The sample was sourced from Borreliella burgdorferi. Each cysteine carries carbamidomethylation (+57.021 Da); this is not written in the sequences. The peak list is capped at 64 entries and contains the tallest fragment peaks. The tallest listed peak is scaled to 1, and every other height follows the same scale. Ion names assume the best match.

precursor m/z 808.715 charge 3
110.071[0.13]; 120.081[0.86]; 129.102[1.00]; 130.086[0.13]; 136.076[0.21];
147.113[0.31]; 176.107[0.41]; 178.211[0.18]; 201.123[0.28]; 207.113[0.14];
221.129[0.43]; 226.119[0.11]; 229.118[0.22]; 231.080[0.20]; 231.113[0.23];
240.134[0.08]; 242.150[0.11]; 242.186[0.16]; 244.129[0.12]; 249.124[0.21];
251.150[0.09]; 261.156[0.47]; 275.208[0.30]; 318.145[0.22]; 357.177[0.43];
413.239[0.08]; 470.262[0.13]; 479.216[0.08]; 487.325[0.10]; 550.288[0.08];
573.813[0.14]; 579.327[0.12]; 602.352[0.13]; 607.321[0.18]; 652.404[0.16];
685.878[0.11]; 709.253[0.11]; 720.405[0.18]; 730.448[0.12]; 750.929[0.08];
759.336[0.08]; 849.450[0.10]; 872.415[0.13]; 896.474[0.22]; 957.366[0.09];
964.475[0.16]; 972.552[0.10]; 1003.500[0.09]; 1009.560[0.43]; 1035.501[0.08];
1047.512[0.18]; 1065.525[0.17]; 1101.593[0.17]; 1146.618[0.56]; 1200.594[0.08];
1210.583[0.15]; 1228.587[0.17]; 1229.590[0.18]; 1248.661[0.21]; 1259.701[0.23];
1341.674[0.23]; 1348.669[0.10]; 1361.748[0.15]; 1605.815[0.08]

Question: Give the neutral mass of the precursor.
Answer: Evaluating 3 × (m/z − 1.00728) gives 2423.123 Da.

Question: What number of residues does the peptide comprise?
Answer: Residues: 19.

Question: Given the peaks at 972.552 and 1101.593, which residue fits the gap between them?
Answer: Gap: 129.041 | Match: glutamate (E) | Residue mass: 129.043

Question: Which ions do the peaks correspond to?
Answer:
129.102 → y1-H2O
120.081 → immonium F
261.156 → y2
147.113 → y1
1248.661 → y10
1101.593 → y9
1361.748 → y11
130.086 → y1-NH3
602.352 → y5
730.448 → y6
244.129 → y2-NH3
487.325 → y4
972.552 → y8
1605.815 → y13

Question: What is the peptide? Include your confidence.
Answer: [+42.0106]-FTSFM[+15.9949]M[+15.9949]DEIFENQKDLINK 0.90

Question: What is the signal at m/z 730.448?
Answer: m/z 730.448: y6, the last 6 residues (KDLINK), charge 1+.

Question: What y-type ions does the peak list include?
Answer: y1, y2, y4, y5, y6, y8, y9, y10, y11 and y13.